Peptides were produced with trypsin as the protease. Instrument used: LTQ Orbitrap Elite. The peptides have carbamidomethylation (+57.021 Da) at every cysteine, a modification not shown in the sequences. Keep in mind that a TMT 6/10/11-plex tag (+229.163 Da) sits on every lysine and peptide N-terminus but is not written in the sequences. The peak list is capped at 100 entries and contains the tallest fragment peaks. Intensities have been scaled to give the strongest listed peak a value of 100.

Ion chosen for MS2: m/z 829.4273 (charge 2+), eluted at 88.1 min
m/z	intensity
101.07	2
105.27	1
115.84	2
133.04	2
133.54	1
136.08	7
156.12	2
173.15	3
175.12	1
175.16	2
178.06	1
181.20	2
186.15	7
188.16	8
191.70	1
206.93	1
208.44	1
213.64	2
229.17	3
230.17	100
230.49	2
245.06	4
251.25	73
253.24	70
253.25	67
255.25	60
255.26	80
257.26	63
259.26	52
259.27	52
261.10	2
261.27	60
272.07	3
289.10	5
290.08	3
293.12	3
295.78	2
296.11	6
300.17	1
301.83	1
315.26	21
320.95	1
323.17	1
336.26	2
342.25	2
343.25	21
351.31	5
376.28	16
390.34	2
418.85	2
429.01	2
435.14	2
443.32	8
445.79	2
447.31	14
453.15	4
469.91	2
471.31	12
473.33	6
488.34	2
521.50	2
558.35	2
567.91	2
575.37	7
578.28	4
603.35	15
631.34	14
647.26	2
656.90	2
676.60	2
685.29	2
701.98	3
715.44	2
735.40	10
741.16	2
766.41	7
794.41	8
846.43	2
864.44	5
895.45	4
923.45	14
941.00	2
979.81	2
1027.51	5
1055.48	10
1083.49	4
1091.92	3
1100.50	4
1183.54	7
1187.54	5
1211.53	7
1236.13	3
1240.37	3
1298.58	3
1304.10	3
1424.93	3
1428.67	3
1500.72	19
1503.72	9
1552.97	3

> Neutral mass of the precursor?
(m/z − 1.00728) × 2 = 1656.840 Da.

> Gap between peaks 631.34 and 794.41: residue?
The step is 163.07; tyrosine (Y) has residue mass 163.06 and matches it.

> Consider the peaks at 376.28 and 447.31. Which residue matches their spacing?
Between the peaks lies a gap of 71.03, matching alanine (A), for which the residue mass is 71.04.

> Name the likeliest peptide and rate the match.
LQCYECQAK
Certainty: 99%
Other candidates: none

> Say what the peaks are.
376.28 [y1], 447.31 [y2], 575.37 [y3], 735.40 [y4], 864.44 [y5], 1027.51 [y6], 1187.54 [y7], 343.25 [b1], 471.31 [b2], 631.34 [b3], 794.41 [b4], 923.45 [b5], 1083.49 [b6], 1211.53 [b7], 558.35 [y3-17], 846.43 [y5-18], 1298.58 [y8-17], 315.26 [a1], 443.32 [a2], 603.35 [a3], 766.41 [a4], 895.45 [a5], 1055.48 [a6], 1183.54 [a7], 101.07 [Imm-Q], 133.04 [Imm-C(cam)], 136.08 [Imm-Y], 230.17 [cleaved tag]

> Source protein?
UPAR/Ly6 domain-containing protein qvr (MGAL_10B031631, A0A8B6CMH3), residues 144 to 152.

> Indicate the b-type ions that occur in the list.
b1, b2, b3, b4, b5, b6 and b7.